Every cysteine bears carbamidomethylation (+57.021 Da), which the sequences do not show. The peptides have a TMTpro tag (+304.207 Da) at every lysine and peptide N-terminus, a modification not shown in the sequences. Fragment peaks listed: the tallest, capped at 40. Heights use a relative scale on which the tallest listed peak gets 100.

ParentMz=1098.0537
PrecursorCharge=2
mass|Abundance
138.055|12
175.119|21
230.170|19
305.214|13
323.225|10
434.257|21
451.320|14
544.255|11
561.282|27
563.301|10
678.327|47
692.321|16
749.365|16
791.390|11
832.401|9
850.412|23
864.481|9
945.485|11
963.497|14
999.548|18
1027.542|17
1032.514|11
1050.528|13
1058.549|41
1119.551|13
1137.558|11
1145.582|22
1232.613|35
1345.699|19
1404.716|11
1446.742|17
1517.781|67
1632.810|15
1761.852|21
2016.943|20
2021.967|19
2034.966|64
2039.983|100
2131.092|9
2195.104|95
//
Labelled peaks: y1+ +R (175.119); y5+ (561.282); y6+ +M (692.321); y7+ +V (791.390); y10+ +PAV (1058.549); y11+ +S (1145.582); y12+ +S (1232.613); y13+ +L (1345.699); y14+ +T (1446.742); y15+ +A (1517.781); y16+ +D (1632.810); y17+ +E (1761.852); b1+ +E (434.257); b2+ +E (563.301); b3+ +D (678.327); b4+ +A (749.365); b5+ +T (850.412); b6+ +L (963.497); b7+ +S (1050.528); b8+ +S (1137.558); b11+ +PAV (1404.716); y5-NH3+ (544.255); b5-H2O+ (832.401); b6-H2O+ (945.485); b7-H2O+ (1032.514); b8-H2O+ (1119.551); parent+ (2195.104); intact tag (305.214)
Putative IDs:
  EEDATLSSPAVVMPTMGR | 99%
Theoretical neutral mass: 2194.0934 Da
Explained intensity: 67%
Cleavages seen: 12 of 17
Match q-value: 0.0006

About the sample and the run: Derived from Homo sapiens. Proteolytic enzyme: trypsin. Data were collected on Q Exactive HF-X. Note that fragments of known charge are reported as if singly charged.